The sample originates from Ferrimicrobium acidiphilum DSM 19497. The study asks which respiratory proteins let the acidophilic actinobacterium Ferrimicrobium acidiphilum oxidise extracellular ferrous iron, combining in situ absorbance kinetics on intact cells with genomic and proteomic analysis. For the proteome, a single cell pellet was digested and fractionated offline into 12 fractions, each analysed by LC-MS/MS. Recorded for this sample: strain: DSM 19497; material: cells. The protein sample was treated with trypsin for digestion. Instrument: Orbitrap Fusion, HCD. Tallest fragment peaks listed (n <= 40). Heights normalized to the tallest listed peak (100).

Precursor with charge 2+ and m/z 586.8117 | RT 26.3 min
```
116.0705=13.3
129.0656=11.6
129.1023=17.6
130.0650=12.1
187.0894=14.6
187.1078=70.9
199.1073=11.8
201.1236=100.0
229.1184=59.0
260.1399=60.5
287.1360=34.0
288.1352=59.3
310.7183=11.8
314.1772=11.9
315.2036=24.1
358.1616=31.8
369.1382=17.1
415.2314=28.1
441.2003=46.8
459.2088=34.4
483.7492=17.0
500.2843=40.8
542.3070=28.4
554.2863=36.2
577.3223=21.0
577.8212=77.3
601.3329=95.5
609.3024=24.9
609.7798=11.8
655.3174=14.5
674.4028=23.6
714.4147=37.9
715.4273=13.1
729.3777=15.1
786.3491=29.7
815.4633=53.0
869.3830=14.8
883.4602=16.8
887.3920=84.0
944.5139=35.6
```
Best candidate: DLETITGQKPA - confident, 99%
Matched intensity: 53% | Backbone bonds with an ion: 7 of 10 | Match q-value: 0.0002 | Neutral mass: 1171.609 Da | Termini: one end was not made by the enzyme | Residues whose order the peaks leave open: D1-L2, G7-Q8, P10-A11
Identified fragments: 187.1078: y2, 315.2036: y3, 500.2843: y5, 601.3329: y6, 714.4147: y7, 815.4633: y8, 944.5139: y9, 229.1184: b2, 358.1616: b3, 459.2088: b4, 441.2003: b4-H2O, 554.2863: b5-H2O, 201.1236: a2, 287.1360: int(TGQ), 415.2314: int(TGQK)